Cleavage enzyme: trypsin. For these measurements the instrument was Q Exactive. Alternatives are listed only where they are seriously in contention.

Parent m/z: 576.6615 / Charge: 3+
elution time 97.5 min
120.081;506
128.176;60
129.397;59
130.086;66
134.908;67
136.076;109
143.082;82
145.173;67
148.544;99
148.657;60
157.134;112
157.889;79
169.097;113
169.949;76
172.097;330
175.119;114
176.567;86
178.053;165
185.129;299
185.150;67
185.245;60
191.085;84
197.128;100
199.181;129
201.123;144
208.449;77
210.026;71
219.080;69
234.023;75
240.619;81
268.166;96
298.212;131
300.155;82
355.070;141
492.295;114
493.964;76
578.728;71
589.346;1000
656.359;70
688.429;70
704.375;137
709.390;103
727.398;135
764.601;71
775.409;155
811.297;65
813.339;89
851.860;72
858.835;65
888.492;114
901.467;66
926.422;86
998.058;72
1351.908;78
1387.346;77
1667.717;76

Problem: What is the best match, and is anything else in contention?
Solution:
1. TGTLSPVALLADPAFVR | 0.99

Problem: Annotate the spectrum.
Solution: y(1) at 175.119, y(4) at 492.295, y(5) at 589.346, y(6) at 704.375, y(7) at 775.409, y(8) at 888.492, b(7) at 656.359, b(8) at 727.398, b(8)-H2O at 709.390, int(PVA) at 268.166, int(ALL) at 298.212, int(LAD) at 300.155, immonium F at 120.081

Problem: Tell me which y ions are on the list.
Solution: y1, y4, y5, y6, y7 and y8.

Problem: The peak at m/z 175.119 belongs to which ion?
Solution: Peak m/z 175.119 -> y(1): the last residue (R), charge 1+.